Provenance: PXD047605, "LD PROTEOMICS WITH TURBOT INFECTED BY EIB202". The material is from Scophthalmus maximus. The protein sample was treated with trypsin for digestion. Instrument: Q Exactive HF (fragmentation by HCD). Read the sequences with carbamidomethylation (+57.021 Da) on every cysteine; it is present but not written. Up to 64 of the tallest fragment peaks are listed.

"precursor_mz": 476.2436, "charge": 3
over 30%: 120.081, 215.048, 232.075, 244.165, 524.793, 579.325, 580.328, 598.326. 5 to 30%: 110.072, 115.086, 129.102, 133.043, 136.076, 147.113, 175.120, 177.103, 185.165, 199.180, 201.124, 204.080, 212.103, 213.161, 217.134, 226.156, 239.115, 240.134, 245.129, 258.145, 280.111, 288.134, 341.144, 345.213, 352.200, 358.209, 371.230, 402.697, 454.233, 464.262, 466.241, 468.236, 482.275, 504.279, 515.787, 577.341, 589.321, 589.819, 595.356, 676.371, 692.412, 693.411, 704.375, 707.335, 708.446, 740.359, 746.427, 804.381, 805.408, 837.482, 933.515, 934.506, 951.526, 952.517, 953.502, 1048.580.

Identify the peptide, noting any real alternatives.
ACFPNELIHTPK - 99%

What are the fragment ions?
imm. H at 110.072, imm. F at 120.081, y1-H2O at 129.102, imm. C(cam) at 133.043, y1 at 147.113, a2 at 204.080, internal-PN at 212.103, internal-FP-CO at 217.134, y2-H2O at 226.156, b2 at 232.075, internal-HT at 239.115, y2 at 244.165, internal-FP at 245.129, internal-PNE at 341.144, y3 at 345.213, internal-IHT at 352.200, internal-PNEL at 454.233, y4-H2O at 464.262, y4 at 482.275, y9-H2O++ at 515.787, y9++ at 524.793, y5-H2O at 577.341, y10-H2O++ at 589.321, y10-NH3++ at 589.819, y5 at 595.356, y10++ at 598.326, internal-PNELIH at 704.375, y6 at 708.446, y7 at 837.482, y8-H2O at 933.515, y8-NH3 at 934.506, y8 at 951.526, y9 at 1048.580